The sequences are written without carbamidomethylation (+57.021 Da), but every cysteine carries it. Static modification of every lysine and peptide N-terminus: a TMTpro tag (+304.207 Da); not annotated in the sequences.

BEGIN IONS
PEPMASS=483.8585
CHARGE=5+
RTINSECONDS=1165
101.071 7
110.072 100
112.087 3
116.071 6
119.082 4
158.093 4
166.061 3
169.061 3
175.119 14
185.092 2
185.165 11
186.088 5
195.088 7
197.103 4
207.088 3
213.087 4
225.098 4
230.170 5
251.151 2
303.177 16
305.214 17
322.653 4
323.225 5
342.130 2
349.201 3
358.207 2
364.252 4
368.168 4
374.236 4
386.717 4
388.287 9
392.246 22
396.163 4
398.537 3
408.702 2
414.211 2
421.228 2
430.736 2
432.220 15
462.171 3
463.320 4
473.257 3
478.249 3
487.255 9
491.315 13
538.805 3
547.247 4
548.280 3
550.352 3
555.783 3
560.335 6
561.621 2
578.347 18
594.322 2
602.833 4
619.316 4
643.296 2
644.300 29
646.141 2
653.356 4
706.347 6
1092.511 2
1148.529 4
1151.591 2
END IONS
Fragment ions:
101.071  imm. Q
110.072  imm. H
112.087  imm. R-NH3
158.093  y1-NH3
175.119  y1
185.092  PD-CO internal
195.088  HG internal
197.103  SH-CO internal
207.088  SH-H2O internal
213.087  PD internal
225.098  SH internal
303.177  y2
305.214  intact tag
322.653  y5++
342.130  PDE internal
349.201  b4-H2O++
358.207  b4++
364.252  a1
386.717  b5++
392.246  b1
396.163  HGSN internal
414.211  y3-H2O
421.228  b6-H2O++
432.220  y3
463.320  a2
478.249  b7-H2O++
487.255  b7++
491.315  b2
538.805  y6++
547.247  y4
550.352  a3
555.783  b8++
560.335  b3-H2O
578.347  b3
594.322  y7-NH3++
602.833  y7++
644.300  y5
653.356  y8++
Proposed sequence: SVSHGSNHTQKPDEQR
Conf.: confident, 99%
Modifications: only the fixed ones; Calculated monoisotopic mass: 2414.2548 Da; Error: +0.6 ppm; Explained intensity: 78%; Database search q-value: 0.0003; Residues the ladder does not order: S6-N7

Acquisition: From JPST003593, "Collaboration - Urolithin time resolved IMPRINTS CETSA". This sample is of Homo sapiens origin. Peptides were produced with trypsin as the protease. How were the spectra acquired? On Q Exactive, using HCD.